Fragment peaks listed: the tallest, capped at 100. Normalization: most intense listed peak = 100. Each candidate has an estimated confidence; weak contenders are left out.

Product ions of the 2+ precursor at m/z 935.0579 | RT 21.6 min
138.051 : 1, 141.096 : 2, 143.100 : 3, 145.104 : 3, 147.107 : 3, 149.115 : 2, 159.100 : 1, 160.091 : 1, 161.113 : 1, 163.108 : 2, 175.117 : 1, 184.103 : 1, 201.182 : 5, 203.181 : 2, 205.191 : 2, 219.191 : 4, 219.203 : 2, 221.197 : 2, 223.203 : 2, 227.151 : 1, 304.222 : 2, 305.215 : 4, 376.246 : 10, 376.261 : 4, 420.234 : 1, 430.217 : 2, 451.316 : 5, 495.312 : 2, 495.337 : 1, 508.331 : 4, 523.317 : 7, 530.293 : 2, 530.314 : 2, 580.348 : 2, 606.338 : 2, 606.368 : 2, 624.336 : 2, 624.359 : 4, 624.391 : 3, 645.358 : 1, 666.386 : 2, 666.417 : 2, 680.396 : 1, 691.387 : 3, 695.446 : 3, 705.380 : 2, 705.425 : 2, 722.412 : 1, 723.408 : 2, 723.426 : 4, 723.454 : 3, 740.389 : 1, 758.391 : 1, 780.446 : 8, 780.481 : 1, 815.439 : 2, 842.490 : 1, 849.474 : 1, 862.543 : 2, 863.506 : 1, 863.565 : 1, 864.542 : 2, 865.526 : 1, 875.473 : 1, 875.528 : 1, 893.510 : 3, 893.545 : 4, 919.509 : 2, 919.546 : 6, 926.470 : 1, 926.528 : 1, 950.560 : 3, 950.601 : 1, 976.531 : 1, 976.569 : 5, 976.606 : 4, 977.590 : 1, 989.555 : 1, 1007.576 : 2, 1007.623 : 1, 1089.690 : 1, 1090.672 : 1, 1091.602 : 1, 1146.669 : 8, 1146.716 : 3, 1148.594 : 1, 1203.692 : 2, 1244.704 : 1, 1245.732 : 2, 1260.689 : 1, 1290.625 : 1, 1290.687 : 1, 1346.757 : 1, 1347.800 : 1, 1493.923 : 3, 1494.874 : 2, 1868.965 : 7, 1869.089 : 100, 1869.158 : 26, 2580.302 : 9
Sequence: [iTRAQ8plex]-AFTVGIGGPVGTGK[iTRAQ8plex], probability 0.99
Formula: C71[13C]14H141N21[15N]2O23
Explained intensity: 51%
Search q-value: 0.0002
Fragment matches: b1 = 376.246, y1 = 451.316, a2 = 495.312, y2 = 508.331, b2 = 523.317, b3 = 624.359, y4 = 666.417, b4-H2O = 705.425, b4 = 723.426, b5 = 780.446, y6 = 862.543, b6-H2O = 875.528, b6 = 893.545, y7 = 919.546, prec-NH3 2+ = 926.528, b7 = 950.560, y8 = 976.569, b8-H2O = 989.555, b8 = 1007.576, y10 = 1146.669, b10 = 1203.692, y11 = 1245.732, prec = 1869.089

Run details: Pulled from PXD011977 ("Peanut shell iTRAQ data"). Derived from Arachis hypogaea. Conditions of this sample: run type: fraction series; material: shell; extract: high-pH reversed-phase peptide fraction; itraq channels: mixed treatment conditions. Proteins were digested with trypsin. Instrument = TripleTOF 5600.